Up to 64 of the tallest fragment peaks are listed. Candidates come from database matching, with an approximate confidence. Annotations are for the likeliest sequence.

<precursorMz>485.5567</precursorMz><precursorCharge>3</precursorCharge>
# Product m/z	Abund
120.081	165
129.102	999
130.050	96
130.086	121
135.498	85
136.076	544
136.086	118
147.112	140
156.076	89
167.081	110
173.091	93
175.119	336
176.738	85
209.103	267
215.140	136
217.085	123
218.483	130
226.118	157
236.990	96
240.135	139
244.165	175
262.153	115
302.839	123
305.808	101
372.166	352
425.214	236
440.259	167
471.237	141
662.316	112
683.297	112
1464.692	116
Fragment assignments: [(175.119, "y1"), (262.153, "y2"), (425.214, "y3"), (683.297, "y5"), (209.103, "b2"), (372.166, "b3"), (471.237, "b4"), (136.076, "immonium Y")]
Possible peptides:
1. AHYVATEEEYSR	almost certain, 99%
Calculated mass: 1453.6474 Da | Error: +0.6 ppm | Matched intensity: 36% | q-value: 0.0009 | Specificity: one end was not made by the enzyme | Order not fixed by the main ion series: A1-H2, A5-E7

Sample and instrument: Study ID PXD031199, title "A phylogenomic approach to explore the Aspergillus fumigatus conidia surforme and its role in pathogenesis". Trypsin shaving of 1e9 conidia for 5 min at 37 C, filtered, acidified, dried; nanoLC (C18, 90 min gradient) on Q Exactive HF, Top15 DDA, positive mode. Recorded for this sample: material: conidial surface peptides (trypsin shaving); medium: potato dextrose agar. Digested with trypsin. The instrument used was Q Exactive HF.